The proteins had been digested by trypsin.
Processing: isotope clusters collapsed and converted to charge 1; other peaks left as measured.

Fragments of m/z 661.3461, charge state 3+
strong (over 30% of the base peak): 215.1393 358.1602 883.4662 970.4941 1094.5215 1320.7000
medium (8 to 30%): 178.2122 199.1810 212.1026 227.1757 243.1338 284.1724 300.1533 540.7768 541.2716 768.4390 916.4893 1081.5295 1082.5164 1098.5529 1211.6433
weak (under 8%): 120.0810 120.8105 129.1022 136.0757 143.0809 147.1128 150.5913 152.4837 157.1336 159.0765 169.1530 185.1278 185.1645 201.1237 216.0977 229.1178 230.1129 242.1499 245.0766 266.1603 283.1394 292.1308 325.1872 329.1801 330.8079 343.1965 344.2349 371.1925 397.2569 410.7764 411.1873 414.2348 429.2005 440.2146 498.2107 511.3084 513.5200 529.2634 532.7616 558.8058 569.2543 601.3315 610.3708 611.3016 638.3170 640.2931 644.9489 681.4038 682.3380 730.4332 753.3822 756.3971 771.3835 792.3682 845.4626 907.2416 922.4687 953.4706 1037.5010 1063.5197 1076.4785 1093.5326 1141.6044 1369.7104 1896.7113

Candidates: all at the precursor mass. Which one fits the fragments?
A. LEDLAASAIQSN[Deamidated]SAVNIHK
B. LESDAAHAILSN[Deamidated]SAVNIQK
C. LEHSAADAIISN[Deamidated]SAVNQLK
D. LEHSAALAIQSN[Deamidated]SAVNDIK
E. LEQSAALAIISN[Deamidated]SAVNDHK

Best fit: A
How many b and y ions does each candidate match? 16 for A, 2 for B, 2 for C, 2 for D and 5 for E.

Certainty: 99%
Peak assignments: {"129.1022": "y1-18", "143.0809": "int. AA", "147.1128": "y1", "157.1336": "int. LA-28", "159.0765": "int. AS", "185.1278": "int. LA", "201.1237": "int. DL-28", "212.1026": "int. AAS-18", "215.1393": "a2", "216.0977": "int. QS", "229.1178": "int. DL", "230.1129": "int. AAS", "242.1499": "int. IQ", "243.1338": "b2", "245.0766": "int. ED", "266.1603": "y2-18", "284.1724": "y2", "329.1801": "int. IQS", "343.1965": "int. LAAS", "358.1602": "b3", "371.1925": "int. DLAA", "397.2569": "y3", "429.2005": "int. EDLA", "511.3084": "y4", "540.7768": "y10-18^2", "541.2716": "y10-17^2", "610.3708": "y5", "681.4038": "y6", "682.3380": "b7-18", "753.3822": "b8-18", "756.3971": "y15^2", "768.4390": "y7", "771.3835": "b8", "883.4662": "y8", "953.4706": "y9-17", "970.4941": "y9", "1081.5295": "y10-17", "1098.5529": "y10", "1211.6433": "y11", "1369.7104": "y13"}